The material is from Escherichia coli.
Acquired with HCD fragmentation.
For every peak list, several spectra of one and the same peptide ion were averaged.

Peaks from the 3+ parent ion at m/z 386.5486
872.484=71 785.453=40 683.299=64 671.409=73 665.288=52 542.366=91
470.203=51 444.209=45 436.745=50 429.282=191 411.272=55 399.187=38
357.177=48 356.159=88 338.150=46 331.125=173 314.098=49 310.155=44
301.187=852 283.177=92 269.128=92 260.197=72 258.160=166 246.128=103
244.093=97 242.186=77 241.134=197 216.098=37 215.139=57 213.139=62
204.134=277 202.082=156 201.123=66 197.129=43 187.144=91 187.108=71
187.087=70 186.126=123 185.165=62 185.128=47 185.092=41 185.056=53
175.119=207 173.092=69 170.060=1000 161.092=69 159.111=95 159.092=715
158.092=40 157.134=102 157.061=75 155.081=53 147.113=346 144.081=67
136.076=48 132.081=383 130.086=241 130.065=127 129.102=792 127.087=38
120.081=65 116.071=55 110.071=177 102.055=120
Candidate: WVSNELKPGK (0.99)
Mods: none | Molecular formula: C53H84N14O15 | Share of listed intensity explained: 51% | Protein's organism: Escherichia coli
Fragment annotation:
872.484=71 [y8] 785.453=40 [y7] 683.299=64 [?] 671.409=73 [y6] 665.288=52 [?] 542.366=91 [y5]
470.203=51 [b4-NH3] 444.209=45 [int. SNEL] 436.745=50 [y8++] 429.282=191 [y4] 411.272=55 [y4-H2O] 399.187=38 [?]
357.177=48 [int. NEL] 356.159=88 [?] 338.150=46 [?] 331.125=173 [int. SNE] 314.098=49 [?] 310.155=44 [?]
301.187=852 [y3] 283.177=92 [y3-H2O] 269.128=92 [?] 260.197=72 [?] 258.160=166 [a2] 246.128=103 [?]
244.093=97 [?] 242.186=77 [?] 241.134=197 [?] 216.098=37 [?] 215.139=57 [?] 213.139=62 [?]
204.134=277 [y2] 202.082=156 [?] 201.123=66 [?] 197.129=43 [?] 187.144=91 [?] 187.108=71 [y2-NH3]
187.087=70 [?] 186.126=123 [y2-H2O] 185.165=62 [?] 185.128=47 [?] 185.092=41 [?] 185.056=53 [?]
175.119=207 [?] 173.092=69 [?] 170.060=1000 [?] 161.092=69 [?] 159.111=95 [?] 159.092=715 [immonium W]
158.092=40 [?] 157.134=102 [?] 157.061=75 [?] 155.081=53 [?] 147.113=346 [y1] 144.081=67 [?]
136.076=48 [?] 132.081=383 [?] 130.086=241 [y1-NH3] 130.065=127 [?] 129.102=792 [y1-H2O] 127.087=38 [?]
120.081=65 [?] 116.071=55 [?] 110.071=177 [?] 102.055=120 [immonium E]